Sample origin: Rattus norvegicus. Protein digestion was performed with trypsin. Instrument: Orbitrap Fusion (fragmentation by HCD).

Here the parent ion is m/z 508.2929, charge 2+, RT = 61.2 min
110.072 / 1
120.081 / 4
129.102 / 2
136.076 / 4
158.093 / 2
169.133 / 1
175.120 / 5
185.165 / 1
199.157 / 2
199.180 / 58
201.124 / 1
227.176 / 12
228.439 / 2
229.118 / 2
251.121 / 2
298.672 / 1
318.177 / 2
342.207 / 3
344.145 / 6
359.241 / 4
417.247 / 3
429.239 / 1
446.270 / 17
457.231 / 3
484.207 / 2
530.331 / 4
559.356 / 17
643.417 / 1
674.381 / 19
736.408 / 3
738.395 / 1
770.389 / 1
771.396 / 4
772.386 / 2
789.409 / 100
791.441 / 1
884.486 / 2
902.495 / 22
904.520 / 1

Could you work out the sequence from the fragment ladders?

The 2+ precursor at m/z 508.2929 corresponds to a neutral mass of 1014.571 Da.

Beginning at water plus a proton (19.018), read the y ions from the C-terminus:
y1 175.120: +156.102 = R
y3 359.241: +184.121 = a gap (could be A + L/I, in either order)
y4 446.270: +87.029 = S
y5 559.356: +113.086 = L/I
y6 674.381: +115.025 = D
y7 789.409: +115.028 = D
y8 902.495: +113.086 = L/I
Last y -> MH+ (whole peptide): 113.08 = L/I

From the N-terminus, the b series, with one proton (1.007) as its origin:
b2 227.176: +226.169 = tentatively L/I + L/I
b3 342.207: +115.031 = D
b4 457.231: +115.024 = D

So far the sequence reads LLDDLS(184.121 Da)R, with masses in place of the unread parts. Each L may be isoleucine.

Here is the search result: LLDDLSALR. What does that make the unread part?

The gap of 184.121 is AL, calculated 184.121.
Whole peptide: calculated 1014.571 Da, measured 1014.571.

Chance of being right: 0.99
Explained peaks: {"158.093": "y1-NH3", "175.120": "y1", "199.180": "a2", "201.124": "internal LS", "227.176": "b2", "229.118": "internal LD", "342.207": "b3", "344.145": "internal LDD", "359.241": "y3", "429.239": "y4-NH3", "446.270": "y4", "457.231": "b4", "559.356": "y5", "674.381": "y6", "771.396": "y7-H2O", "772.386": "y7-NH3", "789.409": "y7", "884.486": "y8-H2O", "902.495": "y8"}